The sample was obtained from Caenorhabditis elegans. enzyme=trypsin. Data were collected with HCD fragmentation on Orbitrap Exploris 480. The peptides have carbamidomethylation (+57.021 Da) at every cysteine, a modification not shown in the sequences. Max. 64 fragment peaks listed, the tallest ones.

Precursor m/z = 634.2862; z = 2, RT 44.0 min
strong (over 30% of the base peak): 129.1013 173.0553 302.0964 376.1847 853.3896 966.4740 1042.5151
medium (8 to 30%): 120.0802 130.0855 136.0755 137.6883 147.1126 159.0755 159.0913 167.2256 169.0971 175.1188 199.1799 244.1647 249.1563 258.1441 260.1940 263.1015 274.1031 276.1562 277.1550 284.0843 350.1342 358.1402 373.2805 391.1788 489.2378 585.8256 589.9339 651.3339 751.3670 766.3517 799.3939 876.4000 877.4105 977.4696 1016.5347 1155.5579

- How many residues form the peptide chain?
  It has 11 residues.

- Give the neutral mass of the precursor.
  Neutral mass: 1266.558 Da; formula: (m/z − 1.00728) × 2.

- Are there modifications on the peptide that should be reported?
  No, there is none to report.

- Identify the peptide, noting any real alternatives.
  DGEISDFLDEK
ID confidence: 99%
Other contenders: nothing close

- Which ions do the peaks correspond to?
  y1 +K = 147.1126; y2 +E = 276.1562; y3 +D = 391.1788; y5 +FL = 651.3339; y6 +D = 766.3517; y7 +S = 853.3896; y8 +I = 966.4740; b2 +DG = 173.0553; b3 +E = 302.0964; y1-H2O = 129.1013; y1-NH3 = 130.0855; y2-H2O = 258.1441; b3-H2O = 284.0843; a3 = 274.1031; int. DF = 263.1015; int. SDF = 350.1342; int. DFL = 376.1847; immonium F = 120.0802